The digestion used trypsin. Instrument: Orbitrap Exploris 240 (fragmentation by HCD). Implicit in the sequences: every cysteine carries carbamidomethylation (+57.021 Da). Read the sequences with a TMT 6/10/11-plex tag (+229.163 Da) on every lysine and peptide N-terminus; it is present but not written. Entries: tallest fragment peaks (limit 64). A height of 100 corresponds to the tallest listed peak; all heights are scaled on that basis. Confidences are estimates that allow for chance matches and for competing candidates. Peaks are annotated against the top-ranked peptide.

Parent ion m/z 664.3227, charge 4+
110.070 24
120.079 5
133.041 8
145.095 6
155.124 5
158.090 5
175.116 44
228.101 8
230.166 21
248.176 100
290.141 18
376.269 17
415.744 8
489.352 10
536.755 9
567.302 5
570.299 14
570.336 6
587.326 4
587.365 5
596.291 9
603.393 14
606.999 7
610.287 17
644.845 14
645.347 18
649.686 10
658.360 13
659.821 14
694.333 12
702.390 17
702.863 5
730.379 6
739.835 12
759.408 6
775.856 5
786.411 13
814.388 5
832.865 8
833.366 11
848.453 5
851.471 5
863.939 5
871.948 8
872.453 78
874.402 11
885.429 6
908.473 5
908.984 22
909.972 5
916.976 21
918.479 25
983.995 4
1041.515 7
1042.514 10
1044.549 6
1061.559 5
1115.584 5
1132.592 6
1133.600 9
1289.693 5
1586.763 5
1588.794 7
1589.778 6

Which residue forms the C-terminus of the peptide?
Lysine, K.

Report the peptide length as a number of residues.
It has 17 residues.

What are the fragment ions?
{"y1": 376.269, "y2": 489.352, "y3": 603.393, "b6^2": 536.755, "b7^2": 610.287, "b8^2": 659.821, "b9^2": 739.835, "b11^2": 832.865, "precursor^3": 885.429, "immonium H": 110.070, "immonium F": 120.079, "immonium C(cam)": 133.041, "whole tag": 230.166, "b11^2 13C": 833.366}

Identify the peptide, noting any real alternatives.
YRHPECFVCADCNLNLK [0.99]

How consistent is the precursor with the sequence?
Theoretical m/z = 664.3315, thus error = -13.3 ppm.